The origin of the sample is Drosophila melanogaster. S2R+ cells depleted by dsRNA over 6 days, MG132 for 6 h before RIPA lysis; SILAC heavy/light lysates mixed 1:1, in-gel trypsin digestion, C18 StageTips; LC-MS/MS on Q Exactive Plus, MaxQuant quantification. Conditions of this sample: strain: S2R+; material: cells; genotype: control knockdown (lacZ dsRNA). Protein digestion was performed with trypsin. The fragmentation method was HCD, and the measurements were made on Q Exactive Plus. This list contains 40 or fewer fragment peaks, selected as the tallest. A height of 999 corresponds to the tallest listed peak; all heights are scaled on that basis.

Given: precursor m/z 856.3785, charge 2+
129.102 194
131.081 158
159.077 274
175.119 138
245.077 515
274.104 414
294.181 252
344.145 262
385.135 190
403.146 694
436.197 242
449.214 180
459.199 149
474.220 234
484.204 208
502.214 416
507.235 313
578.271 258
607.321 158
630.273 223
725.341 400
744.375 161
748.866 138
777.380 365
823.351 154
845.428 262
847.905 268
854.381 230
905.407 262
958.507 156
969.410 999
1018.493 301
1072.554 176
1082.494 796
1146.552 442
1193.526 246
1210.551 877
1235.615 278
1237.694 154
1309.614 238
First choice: SADEVQIDEFAANM[Oxidation]R (90%)
Modified residues: oxidation on M14
Elemental formula: C70H110N20O28S
Intensity explained: 75%
Cleavages seen: 12 of 14
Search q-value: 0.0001
Ion assignments:
969.410,y8
1210.551,y10
1082.494,y9
403.146,b4
245.077,internal-DE
1146.552,y10-64
502.214,b5
274.104,b3
725.341,y6
507.235,y4
1018.493,y9-64
159.077,b2
905.407,y8-64
344.145,internal-DEV
578.271,y5
1193.526,y10-17
436.197,y3
1309.614,y11
474.220,a5
854.381,y7
630.273,b6
484.204,b5-18
385.135,b4-18
131.081,a2
175.119,y1
Likely co-fragmented peptide: SAGGGFYNLTHQNAFK (2+), giving y2 294.181, y5 607.321, y6 744.375, y7 845.428, y8 958.507, y9 1072.554, y10 1235.615